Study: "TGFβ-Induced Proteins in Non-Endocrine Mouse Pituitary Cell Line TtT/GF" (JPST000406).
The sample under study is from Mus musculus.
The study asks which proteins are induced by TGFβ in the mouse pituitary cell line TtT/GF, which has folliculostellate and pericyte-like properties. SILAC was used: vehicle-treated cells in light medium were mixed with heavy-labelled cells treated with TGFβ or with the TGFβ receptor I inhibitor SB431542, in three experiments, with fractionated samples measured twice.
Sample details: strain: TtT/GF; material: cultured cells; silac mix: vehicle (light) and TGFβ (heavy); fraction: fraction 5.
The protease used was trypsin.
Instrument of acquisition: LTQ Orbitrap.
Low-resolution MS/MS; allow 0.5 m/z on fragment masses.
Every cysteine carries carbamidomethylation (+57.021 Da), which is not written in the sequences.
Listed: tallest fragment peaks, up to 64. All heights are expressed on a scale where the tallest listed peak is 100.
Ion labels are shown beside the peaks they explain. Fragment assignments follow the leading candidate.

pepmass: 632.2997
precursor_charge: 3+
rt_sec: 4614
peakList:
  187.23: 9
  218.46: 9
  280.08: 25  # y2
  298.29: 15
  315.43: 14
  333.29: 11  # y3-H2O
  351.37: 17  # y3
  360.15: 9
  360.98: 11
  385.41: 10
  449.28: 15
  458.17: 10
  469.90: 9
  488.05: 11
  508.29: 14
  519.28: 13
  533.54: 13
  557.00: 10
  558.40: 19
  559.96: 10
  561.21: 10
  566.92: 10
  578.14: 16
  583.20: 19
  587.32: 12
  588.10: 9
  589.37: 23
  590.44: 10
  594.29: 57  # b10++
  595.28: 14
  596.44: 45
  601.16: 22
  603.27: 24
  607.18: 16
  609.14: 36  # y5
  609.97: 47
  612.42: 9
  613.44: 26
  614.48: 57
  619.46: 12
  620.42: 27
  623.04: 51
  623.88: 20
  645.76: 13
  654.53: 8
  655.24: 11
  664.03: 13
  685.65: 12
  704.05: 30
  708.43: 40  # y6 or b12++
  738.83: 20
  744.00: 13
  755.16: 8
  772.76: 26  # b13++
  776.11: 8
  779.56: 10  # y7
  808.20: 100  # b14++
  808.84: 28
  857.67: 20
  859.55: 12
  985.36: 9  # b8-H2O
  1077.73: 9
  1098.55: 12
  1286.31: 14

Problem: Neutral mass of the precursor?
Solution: Neutral mass: 1893.877 Da; formula: (m/z − 1.00728) × 3.

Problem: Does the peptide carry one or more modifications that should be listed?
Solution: Yes. What should be reported: a heavy SILAC label on R16.

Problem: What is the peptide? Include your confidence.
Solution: HSMNPFCEIAVEEAVR[Label:13C(6)] (almost certain, 99%)

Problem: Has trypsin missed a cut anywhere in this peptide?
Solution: Missed cleavages: none.